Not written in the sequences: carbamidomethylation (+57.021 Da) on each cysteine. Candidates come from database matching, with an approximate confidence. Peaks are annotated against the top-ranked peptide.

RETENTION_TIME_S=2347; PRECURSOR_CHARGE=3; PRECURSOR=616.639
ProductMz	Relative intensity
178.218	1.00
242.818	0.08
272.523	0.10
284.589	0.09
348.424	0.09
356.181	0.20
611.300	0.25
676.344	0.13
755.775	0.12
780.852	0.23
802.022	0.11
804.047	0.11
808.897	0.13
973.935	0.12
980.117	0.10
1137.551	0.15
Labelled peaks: {"y8": 1137.551, "b6^2": 356.181, "b12^2": 780.852, "y12-H2O^2": 808.897}
Sequence: RGERPDYK(+114.04)GEEELR, 60% or anything else, 40%
Neutral mass: 1846.895 Da

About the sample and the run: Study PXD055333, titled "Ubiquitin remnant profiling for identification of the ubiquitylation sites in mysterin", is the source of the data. Material from Homo sapiens was analysed. Conditions of this sample: strain: HEK293T; material: cells; genotype: mysterin wild type overexpression; extract: K-ε-GG ubiquitin remnant peptide enrichment. The enzyme used for digestion was trypsin. The measurements used Orbitrap Fusion Lumos as the mass spectrometer and HCD for fragmentation.